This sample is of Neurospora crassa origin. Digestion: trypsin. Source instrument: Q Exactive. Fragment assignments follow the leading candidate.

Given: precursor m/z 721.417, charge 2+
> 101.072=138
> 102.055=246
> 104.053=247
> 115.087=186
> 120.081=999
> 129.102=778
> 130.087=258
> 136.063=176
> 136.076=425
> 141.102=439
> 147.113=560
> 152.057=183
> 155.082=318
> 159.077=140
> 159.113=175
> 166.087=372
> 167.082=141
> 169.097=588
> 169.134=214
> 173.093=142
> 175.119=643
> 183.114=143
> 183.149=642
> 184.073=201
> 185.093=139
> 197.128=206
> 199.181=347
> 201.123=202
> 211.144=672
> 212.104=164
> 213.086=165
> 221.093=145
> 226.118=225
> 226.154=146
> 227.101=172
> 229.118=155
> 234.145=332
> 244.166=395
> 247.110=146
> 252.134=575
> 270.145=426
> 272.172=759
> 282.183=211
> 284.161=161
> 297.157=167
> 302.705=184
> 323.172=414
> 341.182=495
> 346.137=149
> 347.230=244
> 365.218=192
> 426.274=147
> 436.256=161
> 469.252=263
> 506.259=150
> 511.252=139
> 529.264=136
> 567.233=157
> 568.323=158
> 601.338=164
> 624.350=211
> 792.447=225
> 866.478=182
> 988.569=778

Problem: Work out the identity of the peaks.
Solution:
mz,ion
129.102,y1-H2O
130.087,y1-NH3
147.113,y1
183.149,a2
211.144,b2
234.145,y2
252.134,int. PAT-H2O
270.145,int. PAT
282.183,b3
284.161,int. PVS
341.182,int. PATA
347.230,y3
365.218,b4-H2O
436.256,b5-H2O
529.264,int. PVSSAS
792.447,y8
988.569,y10

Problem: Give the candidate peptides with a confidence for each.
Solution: LPATAPVSSASILSK 0.99

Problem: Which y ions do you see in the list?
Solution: y1, y2, y3, y8 and y10.

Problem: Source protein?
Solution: Mitochondrial-processing peptidase subunit beta (pep, P11913), residues 246 to 260.